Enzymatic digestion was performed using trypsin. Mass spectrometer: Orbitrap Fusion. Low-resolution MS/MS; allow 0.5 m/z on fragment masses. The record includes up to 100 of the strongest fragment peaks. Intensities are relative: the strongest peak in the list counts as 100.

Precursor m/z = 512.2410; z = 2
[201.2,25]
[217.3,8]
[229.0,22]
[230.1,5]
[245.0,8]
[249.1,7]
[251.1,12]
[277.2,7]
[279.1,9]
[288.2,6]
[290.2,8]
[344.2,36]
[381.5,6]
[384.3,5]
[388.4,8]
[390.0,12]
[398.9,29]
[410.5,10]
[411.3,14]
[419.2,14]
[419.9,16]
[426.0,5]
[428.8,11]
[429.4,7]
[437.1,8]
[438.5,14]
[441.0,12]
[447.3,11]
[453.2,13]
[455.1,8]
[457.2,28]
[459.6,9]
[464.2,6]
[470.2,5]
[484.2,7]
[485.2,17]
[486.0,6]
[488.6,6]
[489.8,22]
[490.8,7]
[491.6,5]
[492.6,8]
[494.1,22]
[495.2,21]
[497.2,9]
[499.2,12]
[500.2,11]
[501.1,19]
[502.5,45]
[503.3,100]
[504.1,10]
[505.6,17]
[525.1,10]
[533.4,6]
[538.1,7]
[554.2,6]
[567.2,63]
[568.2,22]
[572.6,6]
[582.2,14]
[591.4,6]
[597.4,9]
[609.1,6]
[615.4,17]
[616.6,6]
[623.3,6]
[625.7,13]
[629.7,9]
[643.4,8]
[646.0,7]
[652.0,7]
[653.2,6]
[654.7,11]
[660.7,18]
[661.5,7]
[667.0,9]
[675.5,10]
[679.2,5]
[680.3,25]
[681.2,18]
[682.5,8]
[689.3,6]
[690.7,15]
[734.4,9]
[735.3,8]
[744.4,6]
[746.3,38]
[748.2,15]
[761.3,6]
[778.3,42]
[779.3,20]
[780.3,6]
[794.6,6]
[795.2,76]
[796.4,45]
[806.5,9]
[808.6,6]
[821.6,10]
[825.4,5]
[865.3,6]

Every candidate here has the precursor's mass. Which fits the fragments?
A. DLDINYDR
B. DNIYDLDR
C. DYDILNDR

A, peptide DLDINYDR. Matched b and y ions by option: 10 for A, 6 for B and 4 for C.

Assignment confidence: 0.99
Assigned peaks:
a2	201.2
b2	229.0
y2	290.2
b3	344.2
y3	453.2
b4	457.2
p-H2O^2	503.3
b5-NH3	554.2
y4	567.2
y4 iso1	568.2
y5	680.3
b6	734.4
y6	795.2
y6 iso1	796.4